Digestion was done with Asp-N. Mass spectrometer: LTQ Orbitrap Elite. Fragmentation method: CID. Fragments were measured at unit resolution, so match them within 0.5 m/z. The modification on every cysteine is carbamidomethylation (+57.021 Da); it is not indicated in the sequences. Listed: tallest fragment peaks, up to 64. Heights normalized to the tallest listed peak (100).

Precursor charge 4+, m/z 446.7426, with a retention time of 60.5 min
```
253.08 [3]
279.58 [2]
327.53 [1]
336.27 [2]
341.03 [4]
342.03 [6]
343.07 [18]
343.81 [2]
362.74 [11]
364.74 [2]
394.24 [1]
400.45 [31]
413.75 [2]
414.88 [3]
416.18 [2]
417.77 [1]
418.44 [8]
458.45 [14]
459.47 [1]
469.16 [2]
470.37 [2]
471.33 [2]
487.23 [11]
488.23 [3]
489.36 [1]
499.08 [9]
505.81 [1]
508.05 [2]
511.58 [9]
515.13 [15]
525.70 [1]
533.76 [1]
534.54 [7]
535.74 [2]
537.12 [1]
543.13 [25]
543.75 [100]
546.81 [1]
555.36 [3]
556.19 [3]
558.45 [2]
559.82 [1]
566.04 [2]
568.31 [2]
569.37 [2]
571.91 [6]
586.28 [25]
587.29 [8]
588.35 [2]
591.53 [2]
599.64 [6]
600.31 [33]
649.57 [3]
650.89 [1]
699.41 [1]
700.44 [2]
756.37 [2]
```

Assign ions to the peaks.
- y(5), 700.44
- y(6)^2 +K, 414.88
- y(7)^2 +S, 458.45
- y(8)^2 +L, 515.13
- y(9)^2 +G, 543.75
- y(9)^3, 362.74
- y(10)^2 +L, 600.31
- y(10)^3, 400.45
- y(11)^2 +V, 649.57
- y(13)^3 +YA, 511.58
- b(2) +DH, 253.08
- b(3) +Y, 416.18
- b(4) +A, 487.23
- b(5) +V, 586.28
- b(7) +LG, 756.37
- b(5)-18, 568.31
- b(4) 13C, 488.23
- b(5) 13C, 587.29

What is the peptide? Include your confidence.
1. DHYAVLGLSKYRYKA (confidence 99%)

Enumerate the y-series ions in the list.
y5, y6, y7, y8, y9, y10, y11 and y13.

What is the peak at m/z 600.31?
m/z 600.31 is identified as y(10)^2, representing the last 10 residues (LGLSKYRYKA), charge 2+.

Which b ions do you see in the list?
b2, b3, b4, b5 and b7.

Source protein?
Zuotin (zuo1, Q9Y7I8), residues 97 to 111.